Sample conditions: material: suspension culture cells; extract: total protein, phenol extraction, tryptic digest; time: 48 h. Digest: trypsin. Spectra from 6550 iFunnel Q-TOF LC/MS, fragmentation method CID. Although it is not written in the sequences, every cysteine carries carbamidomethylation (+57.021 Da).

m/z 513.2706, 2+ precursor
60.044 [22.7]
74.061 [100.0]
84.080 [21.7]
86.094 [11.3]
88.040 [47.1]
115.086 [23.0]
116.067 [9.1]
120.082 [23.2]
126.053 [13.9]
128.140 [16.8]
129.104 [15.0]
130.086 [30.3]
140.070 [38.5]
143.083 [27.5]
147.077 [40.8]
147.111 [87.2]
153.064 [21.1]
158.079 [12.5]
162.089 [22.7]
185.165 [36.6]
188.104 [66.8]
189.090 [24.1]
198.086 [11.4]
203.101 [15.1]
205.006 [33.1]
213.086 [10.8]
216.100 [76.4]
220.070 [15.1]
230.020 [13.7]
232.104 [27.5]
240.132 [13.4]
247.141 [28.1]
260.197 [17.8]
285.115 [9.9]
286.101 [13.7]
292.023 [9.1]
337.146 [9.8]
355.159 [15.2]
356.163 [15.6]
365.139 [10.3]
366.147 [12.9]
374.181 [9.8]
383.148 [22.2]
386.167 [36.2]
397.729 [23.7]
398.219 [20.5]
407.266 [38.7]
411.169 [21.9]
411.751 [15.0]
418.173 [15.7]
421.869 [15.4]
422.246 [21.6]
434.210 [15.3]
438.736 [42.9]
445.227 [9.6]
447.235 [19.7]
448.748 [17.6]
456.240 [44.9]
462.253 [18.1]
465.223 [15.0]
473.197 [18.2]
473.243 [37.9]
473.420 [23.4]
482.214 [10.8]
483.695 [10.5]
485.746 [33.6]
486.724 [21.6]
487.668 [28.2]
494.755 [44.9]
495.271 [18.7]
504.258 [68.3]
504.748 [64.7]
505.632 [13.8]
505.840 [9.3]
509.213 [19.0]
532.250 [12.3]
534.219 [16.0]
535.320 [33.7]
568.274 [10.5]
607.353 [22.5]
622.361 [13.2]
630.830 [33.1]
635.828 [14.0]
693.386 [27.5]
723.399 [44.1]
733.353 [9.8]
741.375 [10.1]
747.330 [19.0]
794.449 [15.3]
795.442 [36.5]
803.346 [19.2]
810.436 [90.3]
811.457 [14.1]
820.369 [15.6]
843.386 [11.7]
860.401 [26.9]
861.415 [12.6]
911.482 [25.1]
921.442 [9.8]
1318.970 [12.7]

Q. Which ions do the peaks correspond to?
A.
y1: 147.111
y3: 422.246
y4: 535.320
y5: 622.361
y6: 723.399
y7: 810.436
y8: 911.482
y8(2+): 456.240
b2: 216.100
y1-18: 129.104
y1-17: 130.086
y8-18(2+): 447.235
b2-18: 198.086
b3-18: 285.115
b3-17: 286.101
b4-18: 386.167
b5-18: 473.197
b7-18: 733.353
b8-18: 861.415
a2: 188.104
parent-18(2+): 504.258
parent-17(2+): 504.748
imm(S): 60.044
imm(T): 74.061
imm(K-17): 84.080
imm(L/I): 86.094
imm(F): 120.082

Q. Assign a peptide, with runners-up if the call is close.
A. NTSTSIFQK
Confidence: 0.99

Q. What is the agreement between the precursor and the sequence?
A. Using the theoretical m/z of 513.2667, one obtains an error of +7.5 ppm.

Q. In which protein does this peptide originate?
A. Phenylalanine ammonia-lyase (L484_024371, W9RWZ8, Morus notabilis), residues 663 to 671 (other genes whose proteins hold it: 4).